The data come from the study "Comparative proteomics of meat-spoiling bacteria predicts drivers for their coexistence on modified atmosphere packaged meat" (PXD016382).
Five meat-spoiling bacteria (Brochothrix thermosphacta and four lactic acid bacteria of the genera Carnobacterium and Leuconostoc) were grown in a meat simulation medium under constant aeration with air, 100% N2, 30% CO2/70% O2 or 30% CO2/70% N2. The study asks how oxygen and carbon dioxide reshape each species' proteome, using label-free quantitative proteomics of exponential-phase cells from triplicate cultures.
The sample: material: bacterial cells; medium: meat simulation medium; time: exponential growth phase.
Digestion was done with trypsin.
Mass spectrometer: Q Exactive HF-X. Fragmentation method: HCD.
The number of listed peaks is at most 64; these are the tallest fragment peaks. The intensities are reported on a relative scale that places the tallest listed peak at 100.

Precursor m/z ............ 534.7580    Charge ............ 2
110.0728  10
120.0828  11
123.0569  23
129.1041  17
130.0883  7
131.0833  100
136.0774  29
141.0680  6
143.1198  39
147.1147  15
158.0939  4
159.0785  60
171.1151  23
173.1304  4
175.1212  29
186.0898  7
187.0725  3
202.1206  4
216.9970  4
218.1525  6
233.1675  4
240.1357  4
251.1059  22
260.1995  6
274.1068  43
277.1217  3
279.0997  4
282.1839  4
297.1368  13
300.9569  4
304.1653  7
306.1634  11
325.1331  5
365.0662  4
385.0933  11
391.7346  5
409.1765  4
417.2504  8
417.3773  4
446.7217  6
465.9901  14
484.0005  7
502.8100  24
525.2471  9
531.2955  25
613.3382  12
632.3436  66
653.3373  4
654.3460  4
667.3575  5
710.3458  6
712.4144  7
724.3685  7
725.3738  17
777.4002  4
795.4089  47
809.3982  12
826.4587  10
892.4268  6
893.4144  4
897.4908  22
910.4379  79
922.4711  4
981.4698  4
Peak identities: 131.0833 (a2) | 910.4379 (y7) | 632.3436 (y5) | 159.0785 (b2) | 795.4089 (y6) | 274.1068 (b3) | 136.0774 (immonium Y) | 175.1212 (y1) | 531.2955 (y4) | 251.1059 (internal DY-28) | 417.2504 (y3) | 304.1653 (y2) | 446.7217 (y7-18(2+)) | 892.4268 (y7-18) | 141.0680 (b2-18) | 279.0997 (internal DY) | 893.4144 (y7-17) | 158.0939 (y1-17) | 981.4698 (y8) | 777.4002 (y6-18) | 187.0725 (internal AD)
Suggested sequence: SADYTNLER [very high]
Modifications: none
Formula: C44H69N13O18
Calculated monoisotopic mass: 1067.4884 Da
Error: +12.2 ppm
Bond coverage: 8 of 8
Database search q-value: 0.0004
Neutral mass: 1067.501 Da